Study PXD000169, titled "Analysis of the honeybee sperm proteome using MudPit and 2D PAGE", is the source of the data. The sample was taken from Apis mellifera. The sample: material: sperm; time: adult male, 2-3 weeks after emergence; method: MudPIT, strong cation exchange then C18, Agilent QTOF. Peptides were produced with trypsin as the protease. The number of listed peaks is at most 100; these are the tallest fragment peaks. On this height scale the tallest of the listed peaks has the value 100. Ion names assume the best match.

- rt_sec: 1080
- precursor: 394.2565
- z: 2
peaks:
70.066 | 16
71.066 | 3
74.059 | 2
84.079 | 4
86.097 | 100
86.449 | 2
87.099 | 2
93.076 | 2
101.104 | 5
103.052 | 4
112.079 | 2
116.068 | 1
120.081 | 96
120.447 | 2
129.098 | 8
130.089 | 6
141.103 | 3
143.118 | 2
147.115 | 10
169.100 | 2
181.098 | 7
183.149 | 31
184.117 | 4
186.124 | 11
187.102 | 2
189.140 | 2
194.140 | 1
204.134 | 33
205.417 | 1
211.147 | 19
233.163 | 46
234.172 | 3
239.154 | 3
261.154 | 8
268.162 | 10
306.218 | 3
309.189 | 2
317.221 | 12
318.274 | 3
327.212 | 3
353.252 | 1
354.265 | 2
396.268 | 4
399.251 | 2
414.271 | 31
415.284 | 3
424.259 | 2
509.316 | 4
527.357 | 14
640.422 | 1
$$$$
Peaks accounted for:
147.115 → y1
204.134 → y2
317.221 → y3
414.271 → y4
527.357 → y5
640.422 → y6
261.154 → b2
130.089 → y1-NH3
186.124 → y2-H2O
187.102 → y2-NH3
233.163 → a2
183.149 → IP-CO internal
211.147 → IP internal
268.162 → PIG internal
70.066 → imm. P
84.079 → imm. K-NH3
86.097 → imm. L/I
101.104 → imm. K
120.081 → imm. F
87.099 → imm. L/I 13C
What it could be:
  FIIPIGK 99%
Modifications: none; Calculated monoisotopic mass: 786.5004 Da; Bonds covered: 6 of 6; Observed mass: 786.498 Da; Peptide ends: one end was not made by the enzyme